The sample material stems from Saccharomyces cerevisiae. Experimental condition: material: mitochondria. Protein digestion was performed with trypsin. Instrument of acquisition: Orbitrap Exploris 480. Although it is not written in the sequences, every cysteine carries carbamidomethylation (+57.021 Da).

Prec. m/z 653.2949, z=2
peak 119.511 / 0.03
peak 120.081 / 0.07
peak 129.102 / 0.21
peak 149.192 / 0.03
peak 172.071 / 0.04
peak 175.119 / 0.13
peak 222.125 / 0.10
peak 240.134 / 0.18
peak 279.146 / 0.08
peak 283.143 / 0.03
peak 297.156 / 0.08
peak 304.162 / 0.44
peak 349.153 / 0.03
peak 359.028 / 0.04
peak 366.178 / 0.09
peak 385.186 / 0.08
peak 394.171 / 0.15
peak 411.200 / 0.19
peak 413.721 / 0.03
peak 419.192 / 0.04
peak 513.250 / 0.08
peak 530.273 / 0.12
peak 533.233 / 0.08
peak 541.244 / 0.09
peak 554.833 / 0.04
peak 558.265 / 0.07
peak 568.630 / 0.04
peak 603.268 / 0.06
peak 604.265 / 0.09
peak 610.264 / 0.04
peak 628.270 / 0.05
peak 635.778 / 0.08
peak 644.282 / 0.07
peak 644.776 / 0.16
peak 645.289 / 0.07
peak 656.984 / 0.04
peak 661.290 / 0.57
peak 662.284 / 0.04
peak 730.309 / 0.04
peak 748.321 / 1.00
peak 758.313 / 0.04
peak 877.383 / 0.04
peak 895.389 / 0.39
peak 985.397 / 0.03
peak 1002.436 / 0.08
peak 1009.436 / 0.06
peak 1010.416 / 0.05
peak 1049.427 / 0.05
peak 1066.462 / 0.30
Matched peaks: Imm-F (120.08), internal GN (172.07), y1 (175.12), b2-H2O (222.13), b2 (240.13), b3-H2O (279.15), b3 (297.16), y2 (304.16), internal NFS (349.15), b4-NH3 (394.17), b4 (411.20), y3 (419.19), a5 (530.27), y4 (533.23), b5-NH3 (541.24), b5 (558.27), y5 (604.27), b6-NH3 (628.27), precursor-H2O^2+ (644.28), precursor-NH3^2+ (644.78), b6 (645.29), y6 (661.29), y7-H2O (730.31), y7 (748.32), y8-H2O (877.38), y8 (895.39), b10-NH3 (985.40), b10 (1002.44), y9 (1009.44), y10-NH3 (1049.43), y10 (1066.46)
Candidates:
1. [-17.0265]-QKGNFSGANDER [99%]
Mods: cyclisation to pyroglutamate on the N-terminus
Theoretical neutral mass: 1304.5745 Da
Mass error: +0.5 ppm
Bond coverage: 10 of 11
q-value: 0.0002
Source protein: Mitochondrial inner membrane m-AAA protease component YTA12 (YTA12, P40341)
Taxon: Saccharomyces cerevisiae
Precursor neutral mass: 1304.575 Da